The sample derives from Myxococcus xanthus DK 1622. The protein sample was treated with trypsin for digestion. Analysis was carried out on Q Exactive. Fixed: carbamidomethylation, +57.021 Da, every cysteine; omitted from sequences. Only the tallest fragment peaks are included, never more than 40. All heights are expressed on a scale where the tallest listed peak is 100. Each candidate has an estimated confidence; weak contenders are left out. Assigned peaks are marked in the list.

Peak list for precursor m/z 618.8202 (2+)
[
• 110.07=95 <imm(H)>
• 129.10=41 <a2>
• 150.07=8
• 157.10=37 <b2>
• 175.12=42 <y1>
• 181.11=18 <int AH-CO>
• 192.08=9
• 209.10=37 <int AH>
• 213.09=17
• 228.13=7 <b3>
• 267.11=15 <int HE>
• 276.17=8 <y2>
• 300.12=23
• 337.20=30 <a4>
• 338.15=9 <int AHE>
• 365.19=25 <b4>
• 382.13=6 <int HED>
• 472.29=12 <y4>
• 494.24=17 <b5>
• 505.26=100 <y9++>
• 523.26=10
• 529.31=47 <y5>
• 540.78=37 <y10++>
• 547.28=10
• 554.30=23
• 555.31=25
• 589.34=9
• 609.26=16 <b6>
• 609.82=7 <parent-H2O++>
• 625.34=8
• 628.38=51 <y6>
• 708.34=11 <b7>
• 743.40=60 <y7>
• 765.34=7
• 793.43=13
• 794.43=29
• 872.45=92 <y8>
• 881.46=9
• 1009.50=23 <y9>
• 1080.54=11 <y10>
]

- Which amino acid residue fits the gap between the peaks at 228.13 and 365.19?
  For a gap of 137.06, the match is histidine (H), with residue mass 137.06.

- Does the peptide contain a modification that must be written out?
  No reportable modification.

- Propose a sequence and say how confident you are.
  - GVAHEDVGPVTR (prob. 0.99)

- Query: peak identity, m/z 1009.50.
  m/z 1009.50 corresponds to y9, i.e. the last 9 residues (HEDVGPVTR), charge 1+.